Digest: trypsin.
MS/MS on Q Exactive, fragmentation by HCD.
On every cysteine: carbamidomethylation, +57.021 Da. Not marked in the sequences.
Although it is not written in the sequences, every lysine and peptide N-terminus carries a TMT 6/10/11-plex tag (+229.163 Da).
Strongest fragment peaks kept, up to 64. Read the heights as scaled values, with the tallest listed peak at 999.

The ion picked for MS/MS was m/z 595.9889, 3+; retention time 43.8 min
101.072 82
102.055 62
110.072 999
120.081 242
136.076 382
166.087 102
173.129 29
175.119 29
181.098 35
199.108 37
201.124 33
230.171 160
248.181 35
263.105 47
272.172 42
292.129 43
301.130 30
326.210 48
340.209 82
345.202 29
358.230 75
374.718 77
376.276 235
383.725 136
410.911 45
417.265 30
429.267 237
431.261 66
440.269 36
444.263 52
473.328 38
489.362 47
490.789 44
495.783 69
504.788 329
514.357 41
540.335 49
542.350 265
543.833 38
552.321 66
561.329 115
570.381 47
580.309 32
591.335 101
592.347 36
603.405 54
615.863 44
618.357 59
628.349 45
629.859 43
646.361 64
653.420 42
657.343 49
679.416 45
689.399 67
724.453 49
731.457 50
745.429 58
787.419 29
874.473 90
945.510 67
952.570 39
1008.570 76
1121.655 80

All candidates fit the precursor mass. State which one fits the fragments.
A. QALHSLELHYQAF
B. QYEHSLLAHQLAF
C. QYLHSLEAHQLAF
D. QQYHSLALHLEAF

Select A (QALHSLELHYQAF). b and y ion matches: 13 for A, 2 for B, 2 for C and 2 for D.

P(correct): 0.99
Identified fragments:
mz,ion
110.072,imm(H)
136.076,imm(Y)
504.788,b7++
542.350,b3
120.081,imm(F)
429.267,b2
230.171,intact tag
383.725,b5++
561.329,b8++
166.087,y1
101.072,imm(Q)
340.209,b4++
1121.655,b8
374.718,b5-H2O++
1008.570,b7
358.230,b1
495.783,b7-H2O++
431.261,b6-H2O++
552.321,b8-H2O++
102.055,imm(E)
679.416,b4
292.129,int. YQ
629.859,b9++
514.357,a3
440.269,b6++
201.124,int. SL
301.130,int. HY
173.129,int. SL-CO